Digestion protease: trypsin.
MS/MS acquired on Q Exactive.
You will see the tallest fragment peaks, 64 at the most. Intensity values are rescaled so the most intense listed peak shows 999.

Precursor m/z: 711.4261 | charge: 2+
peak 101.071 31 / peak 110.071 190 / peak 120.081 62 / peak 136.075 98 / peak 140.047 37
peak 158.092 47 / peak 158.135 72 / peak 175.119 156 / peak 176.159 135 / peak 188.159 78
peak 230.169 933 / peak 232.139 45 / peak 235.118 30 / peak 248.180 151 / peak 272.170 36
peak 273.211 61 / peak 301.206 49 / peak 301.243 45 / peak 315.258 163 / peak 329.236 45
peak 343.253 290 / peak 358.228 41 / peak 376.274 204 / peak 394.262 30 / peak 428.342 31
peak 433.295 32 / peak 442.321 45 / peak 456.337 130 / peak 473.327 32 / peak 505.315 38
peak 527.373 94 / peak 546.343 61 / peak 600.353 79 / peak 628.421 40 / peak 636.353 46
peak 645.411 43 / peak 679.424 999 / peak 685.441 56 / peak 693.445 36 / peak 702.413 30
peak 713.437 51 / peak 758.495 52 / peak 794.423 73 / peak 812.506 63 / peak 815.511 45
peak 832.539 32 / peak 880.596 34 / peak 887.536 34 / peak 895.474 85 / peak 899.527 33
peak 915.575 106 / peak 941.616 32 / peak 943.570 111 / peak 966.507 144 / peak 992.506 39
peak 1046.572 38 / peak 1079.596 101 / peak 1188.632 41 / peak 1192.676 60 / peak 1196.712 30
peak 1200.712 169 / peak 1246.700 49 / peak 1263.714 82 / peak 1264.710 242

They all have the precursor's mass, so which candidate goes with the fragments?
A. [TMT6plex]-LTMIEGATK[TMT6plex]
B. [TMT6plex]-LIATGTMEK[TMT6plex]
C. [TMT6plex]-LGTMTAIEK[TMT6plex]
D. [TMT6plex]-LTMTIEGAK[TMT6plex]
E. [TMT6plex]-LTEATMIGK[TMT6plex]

Best fit: B
A count of matched b and y ions gives 4 for A, 13 for B, 5 for C, 4 for D and 5 for E.

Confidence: 99%
Identified fragments:
whole tag	230.17
a1	315.26
b1	343.25
y1	376.27
a2	428.34
b2	456.34
y2	505.32
b3	527.37
b4	628.42
y3	636.35
b5	685.44
prec-H2O(2+)	702.41
y5	794.42
y6	895.47
y7	966.51
b8	1046.57
y8	1079.60